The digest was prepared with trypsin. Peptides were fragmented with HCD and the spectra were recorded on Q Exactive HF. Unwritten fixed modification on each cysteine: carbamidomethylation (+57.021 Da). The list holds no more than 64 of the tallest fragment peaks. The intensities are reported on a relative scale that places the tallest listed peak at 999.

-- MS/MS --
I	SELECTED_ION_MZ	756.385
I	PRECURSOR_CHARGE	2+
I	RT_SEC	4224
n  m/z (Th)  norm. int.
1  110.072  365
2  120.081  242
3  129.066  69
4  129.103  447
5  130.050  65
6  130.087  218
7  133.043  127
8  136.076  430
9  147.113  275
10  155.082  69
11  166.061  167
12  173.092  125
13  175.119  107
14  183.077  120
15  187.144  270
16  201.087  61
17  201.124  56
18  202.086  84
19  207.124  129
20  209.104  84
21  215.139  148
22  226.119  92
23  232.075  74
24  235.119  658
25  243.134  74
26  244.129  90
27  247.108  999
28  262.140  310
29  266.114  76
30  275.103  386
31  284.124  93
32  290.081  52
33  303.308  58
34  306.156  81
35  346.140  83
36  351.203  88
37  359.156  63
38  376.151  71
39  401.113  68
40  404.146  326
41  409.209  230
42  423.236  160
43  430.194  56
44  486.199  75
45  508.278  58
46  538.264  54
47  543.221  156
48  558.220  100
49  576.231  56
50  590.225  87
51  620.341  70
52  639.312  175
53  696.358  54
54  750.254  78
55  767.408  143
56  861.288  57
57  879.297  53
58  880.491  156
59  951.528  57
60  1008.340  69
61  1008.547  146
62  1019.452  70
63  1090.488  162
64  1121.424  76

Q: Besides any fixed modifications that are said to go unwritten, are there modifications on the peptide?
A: Yes, it carries cyclisation to pyroglutamate on the N-terminus.

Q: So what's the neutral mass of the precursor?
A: A neutral mass of 1510.755 Da follows from (m/z − 1.00728) × 2.

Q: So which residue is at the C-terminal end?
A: It is arginine (R).

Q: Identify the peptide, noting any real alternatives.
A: (pyro)-QYAGTGALKTDFTR
Est. probability: 90%

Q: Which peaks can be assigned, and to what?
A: imm. F 120.081 | imm. Y 136.076 | y1 175.119 | a2 247.108 | b2 275.103 | b3 346.140 | y3 423.236 | b5-H2O 486.199 | y4 538.264 | b6-H2O 543.221 | y5 639.312 | y6 767.408 | y7 880.491 | y8 951.528 | y9 1008.547

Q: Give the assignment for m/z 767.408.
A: Peak m/z 767.408 -> y6: the last 6 residues (KTDFTR), charge 1+.

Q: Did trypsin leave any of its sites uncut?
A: 1 (after K9).

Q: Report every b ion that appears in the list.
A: b2 and b3.